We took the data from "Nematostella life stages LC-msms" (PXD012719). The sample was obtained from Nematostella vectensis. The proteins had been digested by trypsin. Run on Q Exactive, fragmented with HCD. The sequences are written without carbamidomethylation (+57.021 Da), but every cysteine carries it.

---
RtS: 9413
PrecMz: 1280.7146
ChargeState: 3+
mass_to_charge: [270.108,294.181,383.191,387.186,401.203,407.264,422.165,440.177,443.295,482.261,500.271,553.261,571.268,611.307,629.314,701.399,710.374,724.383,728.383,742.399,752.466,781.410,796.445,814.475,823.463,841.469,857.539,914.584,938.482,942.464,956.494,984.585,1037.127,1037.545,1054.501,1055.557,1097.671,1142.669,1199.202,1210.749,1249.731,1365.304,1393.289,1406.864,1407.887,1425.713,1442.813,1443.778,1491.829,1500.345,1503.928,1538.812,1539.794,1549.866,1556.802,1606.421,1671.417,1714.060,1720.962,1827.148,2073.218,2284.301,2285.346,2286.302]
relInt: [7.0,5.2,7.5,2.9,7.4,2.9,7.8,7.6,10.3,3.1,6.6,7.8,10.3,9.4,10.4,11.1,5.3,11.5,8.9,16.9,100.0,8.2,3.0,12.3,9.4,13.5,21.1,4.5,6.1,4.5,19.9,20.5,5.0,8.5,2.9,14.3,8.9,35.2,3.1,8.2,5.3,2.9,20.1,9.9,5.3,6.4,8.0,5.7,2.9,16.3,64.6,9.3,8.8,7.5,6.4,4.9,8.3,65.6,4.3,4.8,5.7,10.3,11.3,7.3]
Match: LGTEVELVDVGTETLPDGSTLPLPPVLLGILGSNPAKK [high]
Mods: none; Molecular formula: C173H291N41O56; Monoisotopic mass: 3839.1183 Da; Precursor error: +0.9 ppm; Share of listed intensity explained: 84%; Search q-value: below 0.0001; From protein: Peptidase M20 dimerisation domain-containing protein (NEMVEDRAFT_v1g183701, A7RZC0); Species: Nematostella vectensis; Precursor neutral mass: 3839.122 Da; Order not fixed by the main ion series: L1-E4, G11-E13, P16-T20, P22-L23, P25-V26, G29-I30, G32-N34, P35-K38
Annotated peaks: {"y15++": 752.47, "y17": 1714.06, "y15": 1503.93, "y23++": 1142.67, "y17++": 857.54, "y10": 984.59, "y28++": 1393.29, "b9": 956.49, "b7": 742.40, "y30++": 1500.35, "b10": 1055.56, "b8": 841.47, "y8": 814.48, "b7-H2O": 724.38, "y7": 701.40, "b6": 629.31, "y23": 2284.30, "y4": 443.30, "int. PDGSTL": 571.27, "y14": 1406.86, "b8-H2O": 823.46, "b6-H2O": 611.31, "b15-H2O": 1538.81, "y11": 1097.67, "b10-H2O": 1037.55, "y12": 1210.75, "y29++": 1442.81, "y31++": 1549.87, "b4-H2O": 383.19, "b4": 401.20, "int. PDG": 270.11, "b5": 500.27, "b14-H2O": 1425.71, "b15": 1556.80, "b9-H2O": 938.48, "y25++": 1249.73, "int. PPV": 294.18, "y32++": 1606.42, "y18": 1827.15, "b5-H2O": 482.26, "y24++": 1199.20, "y30-NH3++": 1491.83, "int. LPPV": 407.26, "int. GTEV": 387.19}